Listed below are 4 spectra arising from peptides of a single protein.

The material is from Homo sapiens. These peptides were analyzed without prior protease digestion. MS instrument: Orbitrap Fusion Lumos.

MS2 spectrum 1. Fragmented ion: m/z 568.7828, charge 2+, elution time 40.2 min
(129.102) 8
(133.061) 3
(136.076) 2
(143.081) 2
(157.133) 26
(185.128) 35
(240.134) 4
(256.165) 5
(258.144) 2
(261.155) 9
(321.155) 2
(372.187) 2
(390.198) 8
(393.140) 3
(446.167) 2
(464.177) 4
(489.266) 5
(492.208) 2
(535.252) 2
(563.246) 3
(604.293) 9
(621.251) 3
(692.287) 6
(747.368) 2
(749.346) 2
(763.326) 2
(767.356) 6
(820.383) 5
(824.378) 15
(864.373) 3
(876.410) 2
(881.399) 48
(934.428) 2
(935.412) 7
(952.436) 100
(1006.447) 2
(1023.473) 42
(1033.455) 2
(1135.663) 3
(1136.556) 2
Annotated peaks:
mz,ion
133.061,y1
261.155,y2
390.198,y3
489.266,y4
604.293,y5
767.356,y6
824.378,y7
881.399,y8
952.436,y9
1023.473,y10
185.128,b2
256.165,b3
747.368,b8
876.410,b9
372.187,y3-H2O
749.346,y6-H2O
864.373,y8-NH3
934.428,y9-H2O
935.412,y9-NH3
1006.447,y10-NH3
157.133,a2
1136.556,prec
143.081,internal AA
240.134,internal EK-H2O
258.144,internal EK
393.140,internal GGYD
136.076,imm Y
Proposed peptide: LAAGGYDVEKN [99%]

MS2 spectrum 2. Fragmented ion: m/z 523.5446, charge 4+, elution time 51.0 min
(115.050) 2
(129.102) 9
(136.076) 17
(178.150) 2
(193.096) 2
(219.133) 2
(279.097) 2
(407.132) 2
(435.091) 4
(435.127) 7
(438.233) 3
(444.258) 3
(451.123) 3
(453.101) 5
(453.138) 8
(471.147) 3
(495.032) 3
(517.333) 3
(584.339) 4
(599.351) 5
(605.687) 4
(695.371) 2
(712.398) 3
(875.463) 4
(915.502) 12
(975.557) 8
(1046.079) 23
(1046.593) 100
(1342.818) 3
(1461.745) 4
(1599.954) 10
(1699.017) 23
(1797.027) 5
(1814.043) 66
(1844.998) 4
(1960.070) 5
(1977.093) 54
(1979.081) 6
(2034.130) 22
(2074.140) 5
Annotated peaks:
mz,ion
219.133,y2
517.333,y5
1342.818,y12
1599.954,y14
1699.017,y15
1814.043,y16
1977.093,y17
495.032,y17 4+
2034.130,y18
115.050,b2
1461.745,b13
1960.070,b18
1797.027,y16-NH3
1046.079,prec 2+
279.097,internal YD
136.076,imm Y
Proposed peptide: GGYDVEKNNSRIKLGLKSL [99%]

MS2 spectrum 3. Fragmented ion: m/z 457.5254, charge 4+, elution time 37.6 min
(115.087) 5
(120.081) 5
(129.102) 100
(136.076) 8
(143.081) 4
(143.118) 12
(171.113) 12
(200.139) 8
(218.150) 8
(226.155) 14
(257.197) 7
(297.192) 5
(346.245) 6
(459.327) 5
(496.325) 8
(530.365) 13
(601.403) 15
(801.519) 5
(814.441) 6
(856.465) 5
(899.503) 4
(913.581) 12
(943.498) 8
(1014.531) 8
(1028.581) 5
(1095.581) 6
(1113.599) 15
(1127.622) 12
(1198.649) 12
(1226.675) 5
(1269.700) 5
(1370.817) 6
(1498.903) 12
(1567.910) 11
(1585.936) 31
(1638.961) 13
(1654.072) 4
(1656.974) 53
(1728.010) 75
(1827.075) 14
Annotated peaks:
mz,ion
218.150,y2
346.245,y3
459.327,y4
530.365,y5
601.403,y6
801.519,y8
1370.817,y13
1498.903,y14
1585.936,y15
1656.974,y16
1728.010,y17
171.113,b2
856.465,b8
1113.599,b11
1226.675,b12
200.139,y2-H2O
1638.961,y16-H2O
1095.581,b11-H2O
143.118,a2
1827.075,prec
115.087,internal AA-CO
143.081,internal AA
257.197,internal KK
Proposed peptide: VAASKERNGLSLAALKKA [99%]

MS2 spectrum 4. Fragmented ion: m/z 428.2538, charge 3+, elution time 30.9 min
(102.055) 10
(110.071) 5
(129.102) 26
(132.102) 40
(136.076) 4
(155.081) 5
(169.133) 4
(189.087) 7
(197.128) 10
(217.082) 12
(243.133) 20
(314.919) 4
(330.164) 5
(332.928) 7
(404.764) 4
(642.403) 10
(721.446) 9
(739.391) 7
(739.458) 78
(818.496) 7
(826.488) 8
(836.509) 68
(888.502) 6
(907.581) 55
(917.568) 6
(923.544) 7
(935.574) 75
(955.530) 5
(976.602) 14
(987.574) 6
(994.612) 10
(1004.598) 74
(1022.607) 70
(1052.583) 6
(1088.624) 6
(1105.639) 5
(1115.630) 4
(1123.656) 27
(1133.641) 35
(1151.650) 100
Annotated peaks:
mz,ion
132.102,y1
642.403,b6
739.458,b7
836.509,b8
935.574,b9
1022.607,b10
1151.650,b11
243.133,y2-H2O
330.164,y3-H2O
721.446,b7-H2O
818.496,b8-H2O
917.568,b9-H2O
1004.598,b10-H2O
1133.641,b11-H2O
907.581,a9
994.612,a10
1123.656,a11
155.081,internal GP
169.133,internal PV-CO
189.087,internal SE-CO
197.128,internal PV
217.082,internal SE
102.055,imm E
Proposed peptide: KRKATGPPVSEL [99%]

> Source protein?
Histone H1.5 (H1-5, P16401).

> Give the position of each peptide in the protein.
KRKATGPPVSEL (35-46), VAASKERNGLSLAALKKA (51-68), LAAGGYDVEKN (69-79), GGYDVEKNNSRIKLGLKSL (72-90).

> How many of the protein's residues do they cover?
That is 52 of 226 residues, so 23%.